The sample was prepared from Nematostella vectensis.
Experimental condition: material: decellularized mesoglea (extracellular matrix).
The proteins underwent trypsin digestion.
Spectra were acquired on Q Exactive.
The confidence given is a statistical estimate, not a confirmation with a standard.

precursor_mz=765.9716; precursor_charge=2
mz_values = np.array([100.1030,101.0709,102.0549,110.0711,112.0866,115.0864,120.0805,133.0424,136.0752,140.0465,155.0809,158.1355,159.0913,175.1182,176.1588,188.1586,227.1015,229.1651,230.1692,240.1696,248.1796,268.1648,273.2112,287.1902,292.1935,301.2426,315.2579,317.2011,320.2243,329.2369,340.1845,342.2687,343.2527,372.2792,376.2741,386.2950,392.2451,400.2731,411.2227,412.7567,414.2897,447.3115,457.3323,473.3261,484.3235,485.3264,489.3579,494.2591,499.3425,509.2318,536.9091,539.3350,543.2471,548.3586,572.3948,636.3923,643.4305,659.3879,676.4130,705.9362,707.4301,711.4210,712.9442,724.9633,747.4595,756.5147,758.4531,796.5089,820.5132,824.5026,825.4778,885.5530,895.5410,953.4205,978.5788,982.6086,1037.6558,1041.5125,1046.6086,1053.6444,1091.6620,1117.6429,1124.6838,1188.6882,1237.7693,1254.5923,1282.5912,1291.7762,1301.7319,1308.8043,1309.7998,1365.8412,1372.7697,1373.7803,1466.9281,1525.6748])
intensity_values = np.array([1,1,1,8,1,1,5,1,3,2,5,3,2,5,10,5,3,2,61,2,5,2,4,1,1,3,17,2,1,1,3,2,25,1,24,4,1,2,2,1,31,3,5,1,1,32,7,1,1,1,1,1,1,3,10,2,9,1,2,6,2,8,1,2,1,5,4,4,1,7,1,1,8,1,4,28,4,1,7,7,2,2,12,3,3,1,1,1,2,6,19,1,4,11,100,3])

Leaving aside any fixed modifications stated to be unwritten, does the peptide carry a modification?
Yes, the peptide carries a TMT 6/10/11-plex tag on the N-terminus, oxidation on M8 and a TMT 6/10/11-plex tag on K10.

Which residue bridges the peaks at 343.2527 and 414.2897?
Spacing 71.0370 -> alanine (A), residue mass 71.0371.

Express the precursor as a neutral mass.
Evaluating 2 × (m/z − 1.00728) gives 1529.929 Da.

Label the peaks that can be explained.
102.0549 immonium E
230.1692 cleaved tag
315.2579 a1
340.1845 internal-PEI
343.2527 b1
376.2741 y1
386.2950 a2
411.2227 internal-APEI
414.2897 b2
457.3323 a3
485.3264 b3
489.3579 y2
572.3948 y3-CH4SO
636.3923 y3
643.4305 y4-CH4SO
707.4301 y4
711.4210 b5
756.5147 y5-CH4SO
796.5089 a6
820.5132 y5
824.5026 b6
885.5530 y6-CH4SO
895.5410 b7
978.5788 b8-CH4SO
982.6086 y7-CH4SO
1046.6086 y7
1053.6444 y8-CH4SO
1091.6620 b9-CH4SO
1117.6429 y8
1124.6838 y9-CH4SO
1188.6882 y9

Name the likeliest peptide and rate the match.
[TMT6plex]-IAAPEIAM[Oxidation]IK[TMT6plex] (99%)

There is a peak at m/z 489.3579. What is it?
m/z 489.3579, ion y2, the last 2 residues (IK), charge 1+.

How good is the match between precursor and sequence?
+1.9 ppm, based on a calculated m/z of 765.9701.